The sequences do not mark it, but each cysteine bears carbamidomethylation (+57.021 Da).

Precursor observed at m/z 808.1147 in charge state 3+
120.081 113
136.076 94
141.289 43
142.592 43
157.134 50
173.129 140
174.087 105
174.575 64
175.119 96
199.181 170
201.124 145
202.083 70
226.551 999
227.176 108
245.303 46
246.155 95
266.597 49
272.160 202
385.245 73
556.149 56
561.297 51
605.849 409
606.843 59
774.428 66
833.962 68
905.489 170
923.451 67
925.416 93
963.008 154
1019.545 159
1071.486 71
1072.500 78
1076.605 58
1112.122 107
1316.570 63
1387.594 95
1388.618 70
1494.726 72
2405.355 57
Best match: TVAIIDGSGVLADPAGLDRAELIR
ID confidence: 0.90
Mass error: -0.2 ppm; Bonds covered: 8 of 23; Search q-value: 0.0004; Neutral mass: 2421.322 Da
Assignments: 173.129 = a2; 175.119 = y1; 201.124 = b2; 202.083 = GSG internal; 272.160 = b3; 385.245 = b4; 605.849 = y11^2; 774.428 = y23^3; 905.489 = y18^2; 963.008 = y19^2; 1019.545 = y20^2

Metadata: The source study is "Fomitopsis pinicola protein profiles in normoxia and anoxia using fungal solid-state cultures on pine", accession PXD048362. organism=Fomitopsis pinicola. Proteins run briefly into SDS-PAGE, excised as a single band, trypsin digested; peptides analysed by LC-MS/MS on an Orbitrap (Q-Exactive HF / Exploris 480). Proteolysis was carried out with trypsin. What were the spectra measured on? Orbitrap Exploris 480.